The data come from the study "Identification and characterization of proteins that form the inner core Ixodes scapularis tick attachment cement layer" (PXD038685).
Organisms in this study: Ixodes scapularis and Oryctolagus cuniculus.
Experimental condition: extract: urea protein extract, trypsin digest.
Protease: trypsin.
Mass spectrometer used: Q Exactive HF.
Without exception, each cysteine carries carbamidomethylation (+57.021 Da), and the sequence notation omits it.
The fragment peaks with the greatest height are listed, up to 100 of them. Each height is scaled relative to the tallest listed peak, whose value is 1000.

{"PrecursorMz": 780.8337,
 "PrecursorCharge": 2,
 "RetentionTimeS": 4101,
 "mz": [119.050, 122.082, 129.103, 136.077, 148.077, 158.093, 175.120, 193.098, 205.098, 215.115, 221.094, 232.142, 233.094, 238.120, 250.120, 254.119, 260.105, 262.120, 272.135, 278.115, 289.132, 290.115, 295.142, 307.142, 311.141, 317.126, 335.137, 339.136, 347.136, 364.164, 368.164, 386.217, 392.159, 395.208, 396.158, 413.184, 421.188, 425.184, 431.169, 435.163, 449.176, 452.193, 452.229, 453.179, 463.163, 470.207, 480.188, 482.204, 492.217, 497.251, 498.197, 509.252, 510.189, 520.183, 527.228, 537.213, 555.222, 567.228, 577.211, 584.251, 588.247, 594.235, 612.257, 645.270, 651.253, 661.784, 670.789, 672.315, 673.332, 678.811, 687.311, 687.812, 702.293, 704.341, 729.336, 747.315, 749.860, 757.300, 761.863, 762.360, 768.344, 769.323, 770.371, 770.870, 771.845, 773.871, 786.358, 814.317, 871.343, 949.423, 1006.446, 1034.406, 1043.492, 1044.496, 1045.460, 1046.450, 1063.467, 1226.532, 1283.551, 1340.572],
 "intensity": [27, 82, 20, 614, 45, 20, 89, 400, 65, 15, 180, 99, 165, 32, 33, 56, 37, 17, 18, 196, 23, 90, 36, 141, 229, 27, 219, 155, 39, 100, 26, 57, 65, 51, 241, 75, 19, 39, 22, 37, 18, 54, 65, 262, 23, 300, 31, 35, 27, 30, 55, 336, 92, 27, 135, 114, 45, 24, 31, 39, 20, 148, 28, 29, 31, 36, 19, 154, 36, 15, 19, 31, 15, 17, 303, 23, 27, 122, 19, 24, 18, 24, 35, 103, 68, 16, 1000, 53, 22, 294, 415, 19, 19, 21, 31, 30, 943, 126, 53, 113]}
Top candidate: GYGGYGGYGGYGGYGR, 99%
PTMs: none; Calculated mass: 1559.6430 Da; Intensity explained: 69%; Backbone bonds with an ion: 14 of 15; Neutral mass: 1559.653 Da; Order not shown by the fragments: G1-Y2
Fragment annotation:
  786.36 y8
  1063.47 y11
  136.08 Y immonium
  1006.45 y10
  193.10 a2
  509.25 y5
  729.34 y7
  470.21 a5
  949.42 y9
  335.14 b4
  278.12 b3
  221.09 b2
  672.32 y6
  594.24 b7-H2O
  307.14 a4
  527.23 a6
  1226.53 y12
  757.30 b8-H2O
  537.21 b6-H2O
  1340.57 y14
  232.14 y2
  175.12 y1
  452.23 y4
  498.20 b5
  1283.55 y13
  814.32 b9-H2O
  395.21 y3
  555.22 b6
  260.11 b3-H2O
  250.12 a3
  480.19 b5-H2O
  317.13 b4-H2O
  871.34 b10-H2O
  158.09 y1-NH3
  670.79 y14 2+
  1034.41 b11-H2O
  215.12 y2-NH3